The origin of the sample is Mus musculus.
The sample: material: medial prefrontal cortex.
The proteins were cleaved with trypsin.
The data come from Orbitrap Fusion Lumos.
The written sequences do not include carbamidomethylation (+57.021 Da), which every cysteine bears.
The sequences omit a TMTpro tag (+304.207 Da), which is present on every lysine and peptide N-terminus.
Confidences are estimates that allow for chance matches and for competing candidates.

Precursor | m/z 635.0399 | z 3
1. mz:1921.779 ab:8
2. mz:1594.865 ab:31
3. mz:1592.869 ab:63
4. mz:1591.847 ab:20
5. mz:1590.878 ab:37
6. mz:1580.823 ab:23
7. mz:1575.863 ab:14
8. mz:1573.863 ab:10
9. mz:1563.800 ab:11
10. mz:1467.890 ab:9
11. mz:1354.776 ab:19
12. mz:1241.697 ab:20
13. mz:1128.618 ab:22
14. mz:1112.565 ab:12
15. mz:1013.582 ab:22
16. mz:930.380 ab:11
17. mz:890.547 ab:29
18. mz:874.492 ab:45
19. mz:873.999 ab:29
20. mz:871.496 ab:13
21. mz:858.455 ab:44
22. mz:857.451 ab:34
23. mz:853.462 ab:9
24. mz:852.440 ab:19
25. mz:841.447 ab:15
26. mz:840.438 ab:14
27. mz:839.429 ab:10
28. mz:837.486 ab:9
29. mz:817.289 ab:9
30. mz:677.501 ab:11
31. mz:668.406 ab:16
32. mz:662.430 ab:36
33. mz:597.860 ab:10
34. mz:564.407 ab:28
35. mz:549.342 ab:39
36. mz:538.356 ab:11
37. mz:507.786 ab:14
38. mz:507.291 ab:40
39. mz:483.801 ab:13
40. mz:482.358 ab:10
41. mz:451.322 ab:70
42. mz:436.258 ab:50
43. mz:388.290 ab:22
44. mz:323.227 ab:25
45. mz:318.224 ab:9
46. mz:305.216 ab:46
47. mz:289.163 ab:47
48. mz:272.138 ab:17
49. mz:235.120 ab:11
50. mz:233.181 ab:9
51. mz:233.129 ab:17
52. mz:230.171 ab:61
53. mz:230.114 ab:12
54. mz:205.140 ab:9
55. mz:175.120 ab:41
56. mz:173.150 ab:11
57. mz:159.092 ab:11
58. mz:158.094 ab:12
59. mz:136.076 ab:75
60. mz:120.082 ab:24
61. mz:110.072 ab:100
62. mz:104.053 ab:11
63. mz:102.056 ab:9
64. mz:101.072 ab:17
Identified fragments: E immonium at 102.056, M immonium at 104.053, Y immonium at 136.076, y1-NH3 at 158.094, y1 at 175.120, y2-NH3 at 272.138, y2 at 289.163, tag ion at 305.216, b1 at 436.258, y5^2 at 507.291, b2 at 549.342, b3 at 662.430, b5 at 890.547, y5 at 1013.582, y6 at 1128.618, y7 at 1241.697, y8 at 1354.776, b7-H2O at 1467.890
Hits:
#1 MLLIDYKENR 99%
Mods: only the fixed ones
Bonds covered: 7 of 9
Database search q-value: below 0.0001
Neutral mass: 1902.098 Da
Order not shown by the fragments: Y6-E8